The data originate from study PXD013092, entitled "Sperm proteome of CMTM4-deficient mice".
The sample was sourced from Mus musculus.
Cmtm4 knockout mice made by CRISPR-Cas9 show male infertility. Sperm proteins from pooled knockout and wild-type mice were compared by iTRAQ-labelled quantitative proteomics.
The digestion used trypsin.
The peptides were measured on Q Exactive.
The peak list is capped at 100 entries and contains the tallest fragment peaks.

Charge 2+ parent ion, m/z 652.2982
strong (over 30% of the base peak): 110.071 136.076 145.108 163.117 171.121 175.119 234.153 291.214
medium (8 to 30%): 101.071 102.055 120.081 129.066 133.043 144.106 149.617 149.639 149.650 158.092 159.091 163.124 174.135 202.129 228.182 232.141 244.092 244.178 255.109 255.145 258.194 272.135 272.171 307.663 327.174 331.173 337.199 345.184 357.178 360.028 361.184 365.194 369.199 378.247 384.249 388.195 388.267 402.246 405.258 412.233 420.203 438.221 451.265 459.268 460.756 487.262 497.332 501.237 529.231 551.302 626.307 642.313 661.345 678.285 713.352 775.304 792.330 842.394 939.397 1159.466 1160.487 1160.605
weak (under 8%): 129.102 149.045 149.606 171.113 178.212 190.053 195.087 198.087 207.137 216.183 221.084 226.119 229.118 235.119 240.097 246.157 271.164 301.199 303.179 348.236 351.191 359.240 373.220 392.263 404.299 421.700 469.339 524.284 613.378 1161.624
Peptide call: (+144.10)-GYFNEEMNR
Conf.: firm, 99%
Formula: C53[13C]3H82N15[15N]O18S
Bonds covered: 6 of 8
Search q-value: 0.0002
Species: Mus musculus
Order taken from the database: M7-N8
Fragment assignments: y(1) = 175.119 | y(3) = 420.203 | y(5) = 678.285 | y(6) = 792.330 | y(7) = 939.397 | b(1) = 202.129 | b(2) = 365.194 | b(4) = 626.307 | y(1)-NH3 = 158.092 | y(2)-NH3 = 272.135 | y(6)-NH3 = 775.304 | a(1) = 174.135 | a(2) = 337.199 | imm E = 102.055 | imm F = 120.081 | imm Y = 136.076 | cleaved tag = 145.108